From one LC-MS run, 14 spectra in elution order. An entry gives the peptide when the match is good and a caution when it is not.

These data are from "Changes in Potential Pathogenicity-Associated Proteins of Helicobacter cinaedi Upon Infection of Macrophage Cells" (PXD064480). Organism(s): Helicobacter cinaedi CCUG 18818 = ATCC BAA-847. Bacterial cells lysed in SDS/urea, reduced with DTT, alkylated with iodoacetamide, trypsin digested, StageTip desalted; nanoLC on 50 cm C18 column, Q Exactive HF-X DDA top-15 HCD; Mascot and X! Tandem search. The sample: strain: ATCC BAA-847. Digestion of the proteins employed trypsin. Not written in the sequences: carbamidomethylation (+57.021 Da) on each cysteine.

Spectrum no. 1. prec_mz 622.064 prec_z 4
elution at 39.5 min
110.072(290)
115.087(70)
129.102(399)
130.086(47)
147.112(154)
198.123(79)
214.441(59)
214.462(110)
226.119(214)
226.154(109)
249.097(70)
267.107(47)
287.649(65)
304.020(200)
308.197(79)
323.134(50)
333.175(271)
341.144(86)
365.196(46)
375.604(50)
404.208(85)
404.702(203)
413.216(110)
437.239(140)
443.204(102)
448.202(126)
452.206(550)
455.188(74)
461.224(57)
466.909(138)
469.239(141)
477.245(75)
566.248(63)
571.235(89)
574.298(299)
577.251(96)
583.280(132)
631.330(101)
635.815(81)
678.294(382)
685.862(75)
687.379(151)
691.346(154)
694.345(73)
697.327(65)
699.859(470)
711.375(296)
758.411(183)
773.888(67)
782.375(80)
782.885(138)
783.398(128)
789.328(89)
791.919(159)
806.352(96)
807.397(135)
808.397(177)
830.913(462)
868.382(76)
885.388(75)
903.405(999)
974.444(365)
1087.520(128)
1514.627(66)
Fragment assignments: 147.112 y1, 333.175 y3, 448.202 y4, 577.251 y5, 678.294 y6, 806.352 y7, 903.405 y8, 452.206 y8 2+, 974.444 y9, 1087.520 y10, 782.375 y14 2+, 830.913 y15 2+, 226.154 b2, 469.239 b4, 583.280 b5, 711.375 b6, 413.216 b7 2+, 631.330 b11 2+, 699.859 b12 2+, 466.909 b12 3+, 791.919 b14 2+, 129.102 y1-H2O, 130.086 y1-NH3, 789.328 y7-NH3, 885.388 y8-H2O, 443.204 y8-H2O 2+, 226.119 b4-H2O 2+, 566.248 b5-NH3, 694.345 b6-NH3, 808.397 b7-NH3, 404.208 b7-H2O 2+, 404.702 b7-NH3 2+, 691.346 b12-NH3 2+, 783.398 b14-NH3 2+, 249.097 internal EH-H2O, 267.107 internal EH, 308.197 internal PPI, 341.144 internal PQD, 437.239 internal PPIE, 455.188 internal PQDN, 477.245 internal PIEH, 571.235 internal PQTEN(deam), 574.298 internal PPIEH, 687.379 internal PPIEHI, 697.327 internal PQDNKN, 110.072 immonium H
Peptide: KPQDNKNPPIEHIAPQTEN(deam)GEK
Confidence in the match: high
Could also be: none
Cleavages seen: 16 of 21; Species: Helicobacter cinaedi

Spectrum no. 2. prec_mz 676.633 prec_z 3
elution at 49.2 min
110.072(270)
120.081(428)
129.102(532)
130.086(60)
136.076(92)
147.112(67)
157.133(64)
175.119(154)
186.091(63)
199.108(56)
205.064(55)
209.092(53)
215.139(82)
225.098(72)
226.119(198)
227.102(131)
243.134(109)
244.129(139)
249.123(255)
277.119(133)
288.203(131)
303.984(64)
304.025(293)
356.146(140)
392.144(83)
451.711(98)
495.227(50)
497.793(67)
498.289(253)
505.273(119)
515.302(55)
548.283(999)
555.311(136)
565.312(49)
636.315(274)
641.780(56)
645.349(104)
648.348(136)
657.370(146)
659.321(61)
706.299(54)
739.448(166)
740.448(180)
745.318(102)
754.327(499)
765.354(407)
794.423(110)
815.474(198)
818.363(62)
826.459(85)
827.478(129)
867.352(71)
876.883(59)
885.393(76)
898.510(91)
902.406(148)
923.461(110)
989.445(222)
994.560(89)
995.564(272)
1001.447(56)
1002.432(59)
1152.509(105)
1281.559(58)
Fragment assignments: 175.119 y1, 505.273 y4, 636.315 y5, 765.354 y6, 902.406 y7, 451.711 y7 2+, 989.445 y8, 495.227 y8 2+, 1152.509 y9, 1281.559 y10, 754.327 y12 2+, 277.119 b2, 392.144 b3, 885.393 y7-NH3, 745.318 y12-H2O 2+, 867.352 b14-H2O 2+, 249.123 a2, 356.146 internal PEE, 110.072 immonium H, 120.081 immonium F, 136.076 immonium Y
Peptide: FEDKPEEYSHEMTQTR selected as M+1
Confidence in the match: high
Could also be: none
Cleavages seen: 11 of 15; Species: Helicobacter cinaedi

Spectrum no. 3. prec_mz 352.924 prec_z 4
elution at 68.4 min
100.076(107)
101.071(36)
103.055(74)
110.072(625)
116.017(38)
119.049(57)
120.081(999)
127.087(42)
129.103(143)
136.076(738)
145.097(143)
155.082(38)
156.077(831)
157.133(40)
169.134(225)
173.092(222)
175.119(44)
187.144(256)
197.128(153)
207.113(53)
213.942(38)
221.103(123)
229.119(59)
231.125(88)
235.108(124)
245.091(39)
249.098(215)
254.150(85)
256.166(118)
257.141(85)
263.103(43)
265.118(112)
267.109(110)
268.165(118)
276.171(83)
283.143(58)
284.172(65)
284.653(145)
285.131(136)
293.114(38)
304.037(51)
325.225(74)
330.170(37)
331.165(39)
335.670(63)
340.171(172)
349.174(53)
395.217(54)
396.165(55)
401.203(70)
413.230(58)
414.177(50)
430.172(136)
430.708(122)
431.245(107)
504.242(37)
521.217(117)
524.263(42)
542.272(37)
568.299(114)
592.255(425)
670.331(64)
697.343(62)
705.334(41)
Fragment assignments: 156.077 y1, 284.172 y2, 431.245 y3, 568.299 y4, 284.653 y4 2+, 697.343 y5, 349.174 y5 2+, 430.708 y6 2+, 504.242 y7 2+, 173.092 b2, 401.203 b4, 413.230 y3-H2O, 340.171 y5-H2O 2+, 155.082 b2-H2O, 268.165 b3-H2O, 145.097 a2, 229.119 internal ID, 235.108 internal DF-CO, 249.098 internal EH-H2O, 263.103 internal DF, 265.118 internal YE-CO, 267.109 internal EH, 276.171 internal FK, 293.114 internal YE, 396.165 internal EHF-H2O, 414.177 internal EHF, 430.172 internal YEH, 542.272 internal EHFK, 110.072 immonium H, 120.081 immonium F, 136.076 immonium Y
Peptide: ATIDFYEHFKH selected as M+1
Confidence in the match: high
Could also be: none
Cleavages seen: 8 of 10; Species: Helicobacter cinaedi

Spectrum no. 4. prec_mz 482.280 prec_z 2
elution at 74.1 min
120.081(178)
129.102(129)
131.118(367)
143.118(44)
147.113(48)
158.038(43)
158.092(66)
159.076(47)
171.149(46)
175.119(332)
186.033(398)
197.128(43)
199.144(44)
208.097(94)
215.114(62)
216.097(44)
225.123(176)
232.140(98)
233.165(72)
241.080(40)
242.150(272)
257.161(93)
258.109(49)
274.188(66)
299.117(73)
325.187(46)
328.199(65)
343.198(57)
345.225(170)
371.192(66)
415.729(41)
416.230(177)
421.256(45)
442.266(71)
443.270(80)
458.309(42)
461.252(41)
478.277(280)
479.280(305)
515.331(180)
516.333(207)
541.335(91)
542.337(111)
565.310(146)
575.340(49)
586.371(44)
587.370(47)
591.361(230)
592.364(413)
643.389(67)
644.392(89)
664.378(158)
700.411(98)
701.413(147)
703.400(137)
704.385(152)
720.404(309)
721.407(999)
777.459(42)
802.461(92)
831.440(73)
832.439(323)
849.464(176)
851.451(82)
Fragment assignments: 175.119 y1, 274.188 y2, 421.256 y3, 478.277 y4, 591.361 y5, 720.404 y6, 242.150 b2, 371.192 b3, 158.092 y1-NH3, 257.161 y2-NH3, 461.252 y4-NH3, 831.440 y7-NH3, 415.729 y7-H2O 2+, 225.123 b2-NH3, 343.198 a3, 120.081 immonium F, 416.230 y7-H2O 2+ 13C, 592.364 y5 13C, 721.407 y6 13C, 832.439 y7-NH3 13C
Peptide: LQELGFVR selected as M+2
Confidence in the match: high
Could also be: none
Cleavages seen: 6 of 7; Species: Helicobacter cinaedi

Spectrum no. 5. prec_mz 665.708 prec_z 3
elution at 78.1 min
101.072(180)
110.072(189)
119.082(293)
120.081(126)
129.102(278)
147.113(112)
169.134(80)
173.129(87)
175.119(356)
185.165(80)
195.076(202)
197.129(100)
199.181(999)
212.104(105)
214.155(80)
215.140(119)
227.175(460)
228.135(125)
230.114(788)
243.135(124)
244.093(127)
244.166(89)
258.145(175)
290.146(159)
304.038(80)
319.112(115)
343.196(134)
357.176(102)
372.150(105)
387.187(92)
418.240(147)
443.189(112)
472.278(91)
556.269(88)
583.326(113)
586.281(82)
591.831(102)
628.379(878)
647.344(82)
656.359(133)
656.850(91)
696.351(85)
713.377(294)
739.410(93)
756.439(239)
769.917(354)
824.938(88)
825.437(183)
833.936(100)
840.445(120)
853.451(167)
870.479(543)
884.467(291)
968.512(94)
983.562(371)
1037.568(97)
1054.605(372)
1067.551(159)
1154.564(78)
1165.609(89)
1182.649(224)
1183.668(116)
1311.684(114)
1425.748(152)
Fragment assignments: 175.119 y1, 290.146 y2, 418.240 y3, 628.379 y5, 756.439 y6, 870.479 y7, 983.562 y8, 1054.605 y9, 1182.649 y10, 591.831 y10 2+, 1311.684 y11, 656.359 y11 2+, 1425.748 y12, 713.377 y12 2+, 769.917 y13 2+, 833.936 y14 2+, 884.467 y15 2+, 227.175 b2, 739.410 y6-NH3, 853.451 y7-NH3, 1037.568 y9-NH3, 1165.609 y10-NH3, 583.326 y10-NH3 2+, 647.344 y11-H2O 2+, 824.938 y14-H2O 2+, 825.437 y14-NH3 2+, 199.181 a2, 197.129 internal LT-H2O, 212.104 internal TQ-H2O, 215.140 internal LT, 228.135 internal IN, 230.114 internal TQ, 244.093 internal NE, 343.196 internal LTQ, 357.176 internal INE, 372.150 internal NEQ, 443.189 internal NEQA, 101.072 immonium Q
Peptide: LLTQINEQALNQPIKDR selected as M+1
Confidence in the match: high
Could also be: none
Cleavages seen: 14 of 16; Species: Helicobacter cinaedi

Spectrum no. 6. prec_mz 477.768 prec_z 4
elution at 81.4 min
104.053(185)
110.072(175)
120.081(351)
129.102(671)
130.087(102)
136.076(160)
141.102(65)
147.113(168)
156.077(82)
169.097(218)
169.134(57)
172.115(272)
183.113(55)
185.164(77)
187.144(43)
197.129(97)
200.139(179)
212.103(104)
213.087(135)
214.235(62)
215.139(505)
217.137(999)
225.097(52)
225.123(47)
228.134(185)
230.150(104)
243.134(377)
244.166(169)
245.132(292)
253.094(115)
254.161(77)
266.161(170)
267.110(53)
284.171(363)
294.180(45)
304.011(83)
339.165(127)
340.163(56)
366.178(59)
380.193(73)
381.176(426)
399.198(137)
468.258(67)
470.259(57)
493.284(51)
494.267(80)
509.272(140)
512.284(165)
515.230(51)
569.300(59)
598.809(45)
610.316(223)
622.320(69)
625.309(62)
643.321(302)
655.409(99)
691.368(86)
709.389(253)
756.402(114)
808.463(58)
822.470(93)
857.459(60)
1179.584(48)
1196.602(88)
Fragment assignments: 147.113 y1, 284.171 y2, 399.198 y3, 512.284 y4, 643.321 y5, 756.402 y6, 857.459 y7, 1196.602 y10, 598.809 y10 2+, 243.134 b2, 470.259 b4, 129.102 y1-H2O, 130.087 y1-NH3, 266.161 y2-H2O, 494.267 y4-H2O, 625.309 y5-H2O, 1179.584 y10-NH3, 225.123 b2-H2O, 215.139 a2, 340.163 internal PNQ, 366.178 internal IDH, 468.258 internal KPNQ, 104.053 immonium M, 110.072 immonium H
Peptide: IELNLKPNQTLMIDHK selected as M+1
Confidence in the match: high
Could also be: none
Cleavages seen: 10 of 15

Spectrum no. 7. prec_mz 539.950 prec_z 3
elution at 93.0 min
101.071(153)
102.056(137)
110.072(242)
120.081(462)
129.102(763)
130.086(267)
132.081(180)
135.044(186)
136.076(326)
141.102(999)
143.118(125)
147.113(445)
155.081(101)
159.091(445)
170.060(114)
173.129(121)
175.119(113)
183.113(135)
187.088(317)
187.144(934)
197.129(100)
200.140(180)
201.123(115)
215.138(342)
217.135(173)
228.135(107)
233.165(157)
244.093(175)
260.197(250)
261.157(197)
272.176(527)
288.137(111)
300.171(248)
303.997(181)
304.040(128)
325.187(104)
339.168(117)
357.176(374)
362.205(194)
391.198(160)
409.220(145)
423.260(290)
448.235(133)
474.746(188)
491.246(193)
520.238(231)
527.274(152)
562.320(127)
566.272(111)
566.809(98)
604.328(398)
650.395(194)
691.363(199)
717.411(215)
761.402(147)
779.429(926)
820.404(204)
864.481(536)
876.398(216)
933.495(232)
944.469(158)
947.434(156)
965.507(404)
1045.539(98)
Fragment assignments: 147.113 y1, 261.157 y2, 362.205 y3, 562.320 y5, 691.363 y6, 820.404 y7, 933.495 y8, 566.809 y10 2+, 244.093 b2, 129.102 y1-H2O, 130.086 y1-NH3, 101.071 a1, 102.056 immonium E
Peptide: QN(deam)EIAKLEESLTNK
Confidence in the match: medium
Could also be: Q(deam)NEIAKLEESLTNK [very low]

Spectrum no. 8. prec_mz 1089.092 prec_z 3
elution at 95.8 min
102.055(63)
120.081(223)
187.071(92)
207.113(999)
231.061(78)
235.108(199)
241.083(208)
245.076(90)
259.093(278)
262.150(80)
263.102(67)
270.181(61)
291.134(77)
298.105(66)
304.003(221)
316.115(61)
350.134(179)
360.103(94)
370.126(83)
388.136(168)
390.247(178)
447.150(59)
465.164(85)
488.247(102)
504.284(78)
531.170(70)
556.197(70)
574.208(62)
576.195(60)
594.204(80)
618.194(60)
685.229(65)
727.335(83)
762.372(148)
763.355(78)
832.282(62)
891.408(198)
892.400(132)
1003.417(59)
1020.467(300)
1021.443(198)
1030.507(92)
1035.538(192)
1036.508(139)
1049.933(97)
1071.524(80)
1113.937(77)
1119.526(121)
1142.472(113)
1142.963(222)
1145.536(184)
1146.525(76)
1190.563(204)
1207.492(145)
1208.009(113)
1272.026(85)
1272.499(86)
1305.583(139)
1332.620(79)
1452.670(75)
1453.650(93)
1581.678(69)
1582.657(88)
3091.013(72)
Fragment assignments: 390.247 y3, 504.284 y4, 762.372 y6, 891.408 y7, 1020.467 y8, 1119.526 y9, 1190.563 y10, 1305.583 y11, 1452.670 y12, 1581.678 y13, 1142.472 y19 2+, 235.108 b2, 350.134 b3, 465.164 b4, 594.204 b5, 1003.417 y8-NH3, 447.150 b4-H2O, 576.195 b5-H2O, 207.113 a2, 187.071 internal EG, 231.061 internal DD, 241.083 internal EE-H2O, 245.076 internal DE, 259.093 internal EE, 263.102 internal FD, 298.105 internal EEG-H2O, 316.115 internal EEG, 360.103 internal DDE, 370.126 internal EEE-H2O, 388.136 internal EEE, 102.055 immonium E, 120.081 immonium F
Peptide: SFDDEEEEGEEEEEEFDAVEEEENSRK selected as M+1
Confidence in the match: high
Could also be: none
Cleavages seen: 15 of 26; Species: Helicobacter cinaedi

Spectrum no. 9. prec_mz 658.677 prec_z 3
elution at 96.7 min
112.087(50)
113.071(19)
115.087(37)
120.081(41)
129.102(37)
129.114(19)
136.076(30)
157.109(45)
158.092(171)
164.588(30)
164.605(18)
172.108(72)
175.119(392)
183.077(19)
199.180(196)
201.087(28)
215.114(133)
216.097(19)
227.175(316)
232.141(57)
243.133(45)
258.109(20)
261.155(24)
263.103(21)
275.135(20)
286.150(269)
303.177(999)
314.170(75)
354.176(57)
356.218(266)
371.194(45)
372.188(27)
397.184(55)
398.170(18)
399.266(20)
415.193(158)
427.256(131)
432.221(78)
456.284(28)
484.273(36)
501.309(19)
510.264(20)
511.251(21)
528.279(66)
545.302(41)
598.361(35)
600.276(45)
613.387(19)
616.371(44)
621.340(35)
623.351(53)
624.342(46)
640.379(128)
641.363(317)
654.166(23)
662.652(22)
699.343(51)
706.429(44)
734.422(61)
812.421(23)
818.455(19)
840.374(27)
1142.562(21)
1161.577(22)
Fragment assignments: 175.119 y1, 600.276 y4, 699.343 y5, 812.421 y6, 1142.562 y10, 621.340 b5, 734.422 b6, 1161.577 b11, 157.109 y1-H2O, 158.092 y1-NH3, 129.114 a1, 112.087 immonium R-NH3, 120.081 immonium F, 136.076 immonium Y
Peptide: RYISTLPSGGEIVFYDR selected as M+1
Confidence in the match: fairly high
Could also be: none
Cleavages seen: 7 of 16; Species: Helicobacter cinaedi

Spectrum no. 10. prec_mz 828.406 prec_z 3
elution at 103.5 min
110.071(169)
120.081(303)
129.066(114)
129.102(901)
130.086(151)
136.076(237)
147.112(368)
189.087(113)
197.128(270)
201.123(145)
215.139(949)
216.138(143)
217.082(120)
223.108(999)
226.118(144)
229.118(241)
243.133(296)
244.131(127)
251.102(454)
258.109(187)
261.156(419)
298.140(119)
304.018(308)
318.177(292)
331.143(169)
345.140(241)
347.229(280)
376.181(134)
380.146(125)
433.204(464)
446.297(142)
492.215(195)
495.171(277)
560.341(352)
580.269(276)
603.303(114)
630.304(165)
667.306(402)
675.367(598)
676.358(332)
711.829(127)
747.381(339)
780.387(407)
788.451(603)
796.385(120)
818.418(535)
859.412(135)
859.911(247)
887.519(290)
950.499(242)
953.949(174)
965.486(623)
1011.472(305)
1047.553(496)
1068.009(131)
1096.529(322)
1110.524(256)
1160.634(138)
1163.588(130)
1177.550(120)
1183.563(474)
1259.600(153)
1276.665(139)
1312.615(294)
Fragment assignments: 147.112 y1, 261.156 y2, 318.177 y3, 433.204 y4, 580.269 y5, 667.306 y6, 780.387 y7, 950.499 y9, 1110.524 y10, 1259.600 b12, 630.304 b12 2+, 129.102 y1-H2O, 130.086 y1-NH3, 244.131 y2-NH3, 603.303 y11-H2O 2+, 1068.009 y20-NH3 2+, 331.143 internal GIC, 110.071 immonium H, 120.081 immonium F
Peptide: SKDSQIHTGTFGICGILSFN(deam)GNK selected as M+1
Confidence in the match: medium
Could also be: none

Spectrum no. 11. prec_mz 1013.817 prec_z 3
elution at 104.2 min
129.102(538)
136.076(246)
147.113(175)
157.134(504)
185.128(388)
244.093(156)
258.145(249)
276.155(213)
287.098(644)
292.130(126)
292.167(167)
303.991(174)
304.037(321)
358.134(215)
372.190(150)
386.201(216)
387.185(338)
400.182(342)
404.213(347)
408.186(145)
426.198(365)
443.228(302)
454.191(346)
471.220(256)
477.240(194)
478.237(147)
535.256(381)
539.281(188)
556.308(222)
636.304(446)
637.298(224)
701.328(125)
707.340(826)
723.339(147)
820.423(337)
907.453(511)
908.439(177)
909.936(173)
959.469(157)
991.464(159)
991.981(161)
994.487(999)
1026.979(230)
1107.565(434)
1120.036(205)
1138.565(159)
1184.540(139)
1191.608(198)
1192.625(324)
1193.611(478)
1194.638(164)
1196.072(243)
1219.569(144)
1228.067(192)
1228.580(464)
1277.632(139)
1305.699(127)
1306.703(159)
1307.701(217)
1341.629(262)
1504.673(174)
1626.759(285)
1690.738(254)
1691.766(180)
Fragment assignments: 147.113 y1, 276.155 y2, 404.213 y3, 535.256 y4, 636.304 y5, 707.340 y6, 820.423 y7, 907.453 y8, 994.487 y9, 1107.565 y10, 1341.629 y12, 1690.738 y15, 909.936 y16 2+, 991.464 y17 2+, 1026.979 y18 2+, 1120.036 y20 2+, 1184.540 y21 2+, 1228.067 y22 2+, 185.128 b2, 471.220 b5, 129.102 y1-H2O, 258.145 y2-H2O, 386.201 y3-H2O, 387.185 y3-NH3, 1277.632 y12-CH4SO, 1626.759 y15-CH4SO, 959.469 y17-CH4SO 2+, 1196.072 y22-CH4SO 2+, 1219.569 y22-NH3 2+, 454.191 b5-NH3, 157.134 a2, 443.228 a5, 244.093 internal AN(deam)G, 287.098 internal N(deam)GN, 292.167 internal YK, 358.134 internal AN(deam)GN, 372.190 internal GNLS, 400.182 internal N(deam)GNL, 136.076 immonium Y
Peptide: IAN(deam)GNLSESVAYKGEYSM(ox)LSSIATMQEK selected as M+1
Confidence in the match: medium
Could also be: IANGN(deam)LSESVAYKGEYSM(ox)LSSIATMQEK selected as M+1 [very low]
Species: Helicobacter cinaedi

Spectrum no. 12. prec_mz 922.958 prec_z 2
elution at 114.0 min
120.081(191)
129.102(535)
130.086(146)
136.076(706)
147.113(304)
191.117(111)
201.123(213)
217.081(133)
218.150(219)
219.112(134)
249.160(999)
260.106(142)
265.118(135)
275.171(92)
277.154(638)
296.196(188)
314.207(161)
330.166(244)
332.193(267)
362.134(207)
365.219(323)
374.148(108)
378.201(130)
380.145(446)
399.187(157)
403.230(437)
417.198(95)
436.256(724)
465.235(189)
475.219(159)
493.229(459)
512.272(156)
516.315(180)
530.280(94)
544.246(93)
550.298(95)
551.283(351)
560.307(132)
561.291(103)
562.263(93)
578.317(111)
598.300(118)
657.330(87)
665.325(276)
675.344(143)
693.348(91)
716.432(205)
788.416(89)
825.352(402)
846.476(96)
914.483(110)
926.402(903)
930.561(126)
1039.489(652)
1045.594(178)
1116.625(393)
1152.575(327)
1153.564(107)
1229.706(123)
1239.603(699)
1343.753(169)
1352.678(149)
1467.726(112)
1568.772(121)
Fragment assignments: 147.113 y1, 218.150 y2, 365.219 y3, 436.256 y4, 551.283 y5, 665.325 y6, 825.352 y7, 926.402 y8, 1039.489 y9, 1152.575 y10, 1239.603 y11, 1352.678 y12, 1467.726 y13, 1568.772 y14, 277.154 b2, 378.201 b3, 493.229 b4, 693.348 b6, 129.102 y1-H2O, 130.086 y1-NH3, 201.123 y2-NH3, 475.219 b4-H2O, 788.416 b7-H2O, 249.160 a2, 465.235 a4, 191.117 internal AF-CO, 217.081 internal TD, 219.112 internal AF, 265.118 internal YT, 296.196 internal ISL-H2O, 314.207 internal ISL, 330.166 internal TDI, 362.134 internal YTD-H2O, 380.145 internal YTD, 417.198 internal TDIS, 120.081 immonium F, 136.076 immonium Y
Peptide: IYTDISLLTCNN(deam)AFAK
Confidence in the match: medium
Could also be: IYTDISLLTCN(deam)NAFAK [very low]
The doubt is over which residue is modified.
Species: Helicobacter cinaedi

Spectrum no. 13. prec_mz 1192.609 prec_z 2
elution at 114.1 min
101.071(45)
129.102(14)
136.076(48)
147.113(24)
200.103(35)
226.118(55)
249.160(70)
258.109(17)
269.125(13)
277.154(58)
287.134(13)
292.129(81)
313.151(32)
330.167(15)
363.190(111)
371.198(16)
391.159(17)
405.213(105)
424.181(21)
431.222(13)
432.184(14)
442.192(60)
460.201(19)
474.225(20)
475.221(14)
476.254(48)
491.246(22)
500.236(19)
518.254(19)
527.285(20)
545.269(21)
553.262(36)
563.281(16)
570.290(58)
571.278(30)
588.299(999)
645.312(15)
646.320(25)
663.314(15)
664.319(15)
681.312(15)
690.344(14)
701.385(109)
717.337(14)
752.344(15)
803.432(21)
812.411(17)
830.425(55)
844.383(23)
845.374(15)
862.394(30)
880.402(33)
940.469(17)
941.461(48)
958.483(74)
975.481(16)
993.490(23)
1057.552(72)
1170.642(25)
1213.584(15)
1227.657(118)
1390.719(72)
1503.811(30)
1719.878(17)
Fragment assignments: 147.113 y1, 363.190 y3, 491.246 y4, 588.299 y5, 701.385 y6, 830.425 y7, 958.483 y8, 1057.552 y9, 1170.642 y10, 1227.657 y11, 1390.719 y12, 1503.811 y13, 1719.878 y15, 277.154 b2, 405.213 b3, 476.254 b4, 563.281 b5, 880.402 b8, 993.490 b9, 1213.584 b11, 129.102 y1-H2O, 570.290 y5-H2O, 812.411 y7-H2O, 940.469 y8-H2O, 941.461 y8-NH3, 545.269 b5-H2O, 646.320 b6-H2O, 862.394 b8-H2O, 975.481 b9-H2O, 249.160 a2, 200.103 internal QA, 226.118 internal PQ, 258.109 internal QE, 269.125 internal QAS-H2O, 287.134 internal QAS, 292.129 internal YQ, 313.151 internal PQS, 330.167 internal SEL, 442.192 internal PQSE, 101.071 immonium Q, 136.076 immonium Y
Peptide: IYQASTSELYGLVQEIPQSEK selected as M+1
Confidence in the match: high
Could also be: none
Cleavages seen: 17 of 20; Species: Helicobacter cinaedi

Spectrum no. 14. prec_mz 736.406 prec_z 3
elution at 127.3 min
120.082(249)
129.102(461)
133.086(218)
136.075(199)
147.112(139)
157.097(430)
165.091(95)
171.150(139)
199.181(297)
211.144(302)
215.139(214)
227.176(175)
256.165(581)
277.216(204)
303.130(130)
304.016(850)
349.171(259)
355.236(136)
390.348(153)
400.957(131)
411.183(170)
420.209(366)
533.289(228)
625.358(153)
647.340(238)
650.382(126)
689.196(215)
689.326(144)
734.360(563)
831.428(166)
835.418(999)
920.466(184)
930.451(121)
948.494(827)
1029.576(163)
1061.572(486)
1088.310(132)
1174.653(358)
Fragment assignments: 147.112 y1, 349.171 y3, 420.209 y4, 533.289 y5, 647.340 y6, 734.360 y7, 835.418 y8, 948.494 y9, 1061.572 y10, 1174.653 y11, 157.097 b2, 256.165 b3, 355.236 b4, 129.102 a2, 199.181 internal II-CO, 215.139 internal TI, 227.176 internal II, 303.130 internal SNT, 120.082 immonium F
Peptide: GVVVDFSNTIIILTSNIASDK selected as M+1
Confidence in the match: high
Could also be: none
Cleavages seen: 13 of 20; Species: Helicobacter cinaedi